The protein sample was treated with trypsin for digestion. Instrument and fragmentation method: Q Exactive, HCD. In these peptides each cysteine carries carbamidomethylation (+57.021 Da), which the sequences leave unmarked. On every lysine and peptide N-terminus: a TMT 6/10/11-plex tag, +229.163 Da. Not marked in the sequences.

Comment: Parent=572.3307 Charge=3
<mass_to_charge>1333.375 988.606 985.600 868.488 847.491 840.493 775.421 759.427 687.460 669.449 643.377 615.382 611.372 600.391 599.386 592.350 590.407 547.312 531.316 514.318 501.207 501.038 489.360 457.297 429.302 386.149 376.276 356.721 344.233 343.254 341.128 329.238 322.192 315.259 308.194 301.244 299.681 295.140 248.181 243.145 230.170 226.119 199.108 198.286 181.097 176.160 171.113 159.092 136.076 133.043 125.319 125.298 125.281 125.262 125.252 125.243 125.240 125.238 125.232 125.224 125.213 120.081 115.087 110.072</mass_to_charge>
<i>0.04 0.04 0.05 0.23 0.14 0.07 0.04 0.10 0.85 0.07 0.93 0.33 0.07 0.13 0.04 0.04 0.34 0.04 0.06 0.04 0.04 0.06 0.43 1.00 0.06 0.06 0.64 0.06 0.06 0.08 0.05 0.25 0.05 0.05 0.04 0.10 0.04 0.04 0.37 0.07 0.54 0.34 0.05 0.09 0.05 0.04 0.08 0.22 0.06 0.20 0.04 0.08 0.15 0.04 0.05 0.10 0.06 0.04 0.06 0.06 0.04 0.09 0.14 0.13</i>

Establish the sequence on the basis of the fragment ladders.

The precursor, m/z 572.3307 with charge state 3+, has neutral mass 1713.970 Da.

y ladder, starting at 19.018 for water plus a proton, read from the C-terminus:
y1 376.276: +357.258 = K(+229.16)
y2 489.360: +113.084 = L/I
y3 590.407: +101.047 = T
y4 687.460: +97.053 = P
y5 847.491: +160.031 = C(+57.02)
End of the y ladder to MH+: 867.49 = a stretch that the mass alone does not identify

Series: b; read from: N-terminus; start: a proton (1.007):
b1 329.238: +328.231 = V with the terminal +229.16
b2 457.297: +128.059 = Q
b3 643.377: +186.080 = W
b5 868.488: +225.111 = a gap (could be P + Q, in either order)

What the steps support is VQW[225.111]CPTLK; they leave the rest open. Read L as L or I.

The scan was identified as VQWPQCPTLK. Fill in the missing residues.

PQ weighs 225.111, for the gap of 225.111.
Peptide mass: 1713.964 Da (calculated).

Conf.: very strong
Explained peaks:
457.297 → b2
643.377 → b3
687.460 → y4
376.276 → y1
230.170 → whole tag
489.360 → y2
226.119 → int. PQ
590.407 → y3
615.382 → a3
329.238 → b1
868.488 → b5
159.092 → immonium W
133.043 → immonium C(cam)
847.491 → y5
301.244 → a1
171.113 → int. PT-CO
669.449 → y4-H2O
840.493 → a5
386.149 → int. PQC
344.233 → y4²⁺
429.302 → a2
181.097 → int. PT-H2O
199.108 → int. PT